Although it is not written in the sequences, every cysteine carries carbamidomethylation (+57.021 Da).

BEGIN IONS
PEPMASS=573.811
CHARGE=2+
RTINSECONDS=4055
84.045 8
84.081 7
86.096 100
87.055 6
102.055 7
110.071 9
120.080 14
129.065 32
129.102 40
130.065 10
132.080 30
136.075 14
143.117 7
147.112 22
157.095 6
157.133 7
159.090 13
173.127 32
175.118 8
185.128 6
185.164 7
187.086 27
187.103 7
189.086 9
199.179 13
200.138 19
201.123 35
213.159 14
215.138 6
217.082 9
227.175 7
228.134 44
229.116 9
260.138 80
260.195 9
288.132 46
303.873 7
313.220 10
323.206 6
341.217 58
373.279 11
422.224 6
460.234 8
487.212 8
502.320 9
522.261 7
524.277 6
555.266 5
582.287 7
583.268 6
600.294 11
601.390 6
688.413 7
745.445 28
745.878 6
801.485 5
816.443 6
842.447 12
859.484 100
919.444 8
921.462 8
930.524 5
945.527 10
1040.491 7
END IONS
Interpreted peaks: 147.112 = y1, 260.195 = y2, 373.279 = y3, 502.320 = y4, 601.390 = y5, 745.445 = y7, 859.484 = y8, 288.132 = b2, 129.102 = y1-H2O, 260.138 = a2, 199.179 = internal IL-CO, 201.123 = internal VE-CO, 227.175 = internal IL, 229.116 = internal VE, 84.045 = immonium E-H2O, 84.081 = immonium K-NH3, 86.096 = immonium L/I, 87.055 = immonium N, 102.055 = immonium E, 159.090 = immonium W
Shortlist: {"TWNGSVEILK": "99%"}
Elemental formula: C52H83N13O16
Explained intensity: 51%
Precursor neutral mass: 1145.607 Da

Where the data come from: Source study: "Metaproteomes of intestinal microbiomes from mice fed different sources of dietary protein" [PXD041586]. Experimental condition: strain: C57BL/6J; material: feces; treatment: 20% casein protein diet. Proteolysis was carried out with trypsin. Note that the data were acquired on Q Exactive HF with HCD fragmentation.